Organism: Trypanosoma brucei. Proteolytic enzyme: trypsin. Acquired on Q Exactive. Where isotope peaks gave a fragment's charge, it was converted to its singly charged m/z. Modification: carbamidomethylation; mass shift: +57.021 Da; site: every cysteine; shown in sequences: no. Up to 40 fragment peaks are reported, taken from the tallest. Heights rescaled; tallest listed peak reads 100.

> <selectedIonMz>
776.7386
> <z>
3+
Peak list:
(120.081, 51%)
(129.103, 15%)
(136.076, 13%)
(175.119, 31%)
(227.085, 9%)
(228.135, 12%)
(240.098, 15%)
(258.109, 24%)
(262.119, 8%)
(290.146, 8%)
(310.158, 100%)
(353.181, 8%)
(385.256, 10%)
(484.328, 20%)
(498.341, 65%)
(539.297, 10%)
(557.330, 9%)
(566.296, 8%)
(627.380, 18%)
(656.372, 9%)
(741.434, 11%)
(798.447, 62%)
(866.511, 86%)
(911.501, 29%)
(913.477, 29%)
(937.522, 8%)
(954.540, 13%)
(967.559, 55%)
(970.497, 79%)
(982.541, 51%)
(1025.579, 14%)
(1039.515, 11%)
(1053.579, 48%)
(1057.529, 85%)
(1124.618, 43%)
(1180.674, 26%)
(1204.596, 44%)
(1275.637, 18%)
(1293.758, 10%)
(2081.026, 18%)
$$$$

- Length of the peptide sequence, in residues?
  Peptide length = 20 residues.

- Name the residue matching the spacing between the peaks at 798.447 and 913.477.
  A difference of 115.030 is observed; it matches aspartate (D), residue mass 115.027.

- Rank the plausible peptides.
  - TKDVLK[+226.0776]AAAFSGDGNEPIIR (0.90)

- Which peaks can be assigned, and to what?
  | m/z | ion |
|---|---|
| 1057.53 | y10+ |
| 970.50 | y9+ |
| 498.34 | y4+ |
| 798.45 | y7+ |
| 120.08 | immonium F |
| 982.54 | b7+ |
| 1053.58 | b8+ |
| 1204.60 | y11+ |
| 1124.62 | b9+ |
| 175.12 | y1+ |
| 911.50 | b6+ |
| 913.48 | y8+ |
| 1275.64 | y12+ |
| 627.38 | y5+ |
| 1025.58 | a8+ |
| 954.54 | a7+ |
| 1039.52 | y10-H2O+ |
| 741.43 | y6+ |
| 557.33 | b5+ |

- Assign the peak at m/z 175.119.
  The ion y1+ gives the peak at m/z 175.119; it corresponds to the last residue (R), charge 1+.

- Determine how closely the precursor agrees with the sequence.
  The computed m/z is 776.7387; the error is therefore -0.2 ppm.

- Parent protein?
  GRAM domain-containing protein (Tb09.160.5200, Q38EN1), residues 177 to 196.